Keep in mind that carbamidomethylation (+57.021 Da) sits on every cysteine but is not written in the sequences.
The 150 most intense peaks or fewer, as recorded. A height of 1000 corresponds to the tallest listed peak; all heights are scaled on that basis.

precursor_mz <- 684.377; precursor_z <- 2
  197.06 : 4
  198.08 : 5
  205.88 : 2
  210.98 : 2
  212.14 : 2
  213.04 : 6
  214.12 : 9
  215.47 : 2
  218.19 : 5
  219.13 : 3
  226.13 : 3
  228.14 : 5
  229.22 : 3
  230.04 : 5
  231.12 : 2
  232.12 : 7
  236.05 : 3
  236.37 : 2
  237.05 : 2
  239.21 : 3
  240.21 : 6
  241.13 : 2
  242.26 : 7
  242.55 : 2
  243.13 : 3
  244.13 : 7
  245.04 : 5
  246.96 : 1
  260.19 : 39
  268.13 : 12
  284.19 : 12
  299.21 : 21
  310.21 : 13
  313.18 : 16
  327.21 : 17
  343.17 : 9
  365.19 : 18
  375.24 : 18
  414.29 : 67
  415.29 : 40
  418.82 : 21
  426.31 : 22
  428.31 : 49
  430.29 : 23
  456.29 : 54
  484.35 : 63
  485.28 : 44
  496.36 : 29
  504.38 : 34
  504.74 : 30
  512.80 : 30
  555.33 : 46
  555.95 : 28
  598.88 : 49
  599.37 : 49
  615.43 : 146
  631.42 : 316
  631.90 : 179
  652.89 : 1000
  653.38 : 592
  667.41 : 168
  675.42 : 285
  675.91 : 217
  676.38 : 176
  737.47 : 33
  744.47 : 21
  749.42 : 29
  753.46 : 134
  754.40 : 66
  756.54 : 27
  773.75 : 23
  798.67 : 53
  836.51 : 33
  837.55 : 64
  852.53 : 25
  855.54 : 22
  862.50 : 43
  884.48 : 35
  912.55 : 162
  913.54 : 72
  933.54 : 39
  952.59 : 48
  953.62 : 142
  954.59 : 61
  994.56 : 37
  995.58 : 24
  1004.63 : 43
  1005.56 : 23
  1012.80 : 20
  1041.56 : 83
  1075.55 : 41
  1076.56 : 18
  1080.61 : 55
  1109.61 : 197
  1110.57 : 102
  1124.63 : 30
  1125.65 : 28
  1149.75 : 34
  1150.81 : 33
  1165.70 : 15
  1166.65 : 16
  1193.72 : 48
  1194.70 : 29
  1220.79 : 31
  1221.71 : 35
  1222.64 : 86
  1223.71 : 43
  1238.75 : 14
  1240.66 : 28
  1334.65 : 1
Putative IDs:
1. LGREPAEMPVIR: 0.99
Elemental formula: C59H102N18O17S
Backbone bonds with an ion: 8 of 11
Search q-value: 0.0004
Protein: Phosphoglycolate phosphatase (BAE27_14740, A0A1E7YIV5)
Position in protein: 39-50
Neutral mass: 1366.739 Da
Order not shown by the fragments: L1-G2, P5-A6, P9-V10
Assignments:
a3	299.21
a4	428.31
b4	456.29
y4	484.35
y10 2+	599.37
y5	615.43
prec-H2O 2+	675.42
y6	744.47
b7	753.46
b7 isotope	754.40
b8	884.48
y8	912.55
y8 isotope	913.54
a9	953.62
y9	1041.56
b10	1080.61
b11	1193.72
b11 isotope	1194.70

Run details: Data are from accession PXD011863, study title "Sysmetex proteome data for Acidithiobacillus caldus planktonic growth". The sample was taken from Acidithiobacillus caldus. Sample conditions: material: planktonic cells. Cleaved with trypsin. Acquisition instrument: LTQ Orbitrap Elite. Fragment tolerance: 0.5 m/z.